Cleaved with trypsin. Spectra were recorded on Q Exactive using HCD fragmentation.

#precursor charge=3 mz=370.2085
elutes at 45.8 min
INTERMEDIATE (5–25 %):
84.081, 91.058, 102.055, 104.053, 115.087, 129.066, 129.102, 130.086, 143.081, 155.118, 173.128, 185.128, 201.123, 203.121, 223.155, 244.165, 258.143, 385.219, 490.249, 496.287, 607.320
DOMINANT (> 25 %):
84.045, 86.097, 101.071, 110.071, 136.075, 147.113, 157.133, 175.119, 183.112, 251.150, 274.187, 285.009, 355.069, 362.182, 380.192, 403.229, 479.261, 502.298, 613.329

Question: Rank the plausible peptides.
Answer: HLEVQVEVR
Confidence: firm, 99%

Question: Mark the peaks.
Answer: 84.045: E-H2O immonium, 86.097: L/I immonium, 101.071: Q immonium, 102.055: E immonium, 110.071: H immonium, 175.119: y1, 223.155: a2, 251.150: b2, 274.187: y2, 362.182: b3-H2O, 380.192: b3, 385.219: y3-H2O, 403.229: y3, 479.261: b4, 502.298: y4, 607.320: b5, 613.329: y5-NH3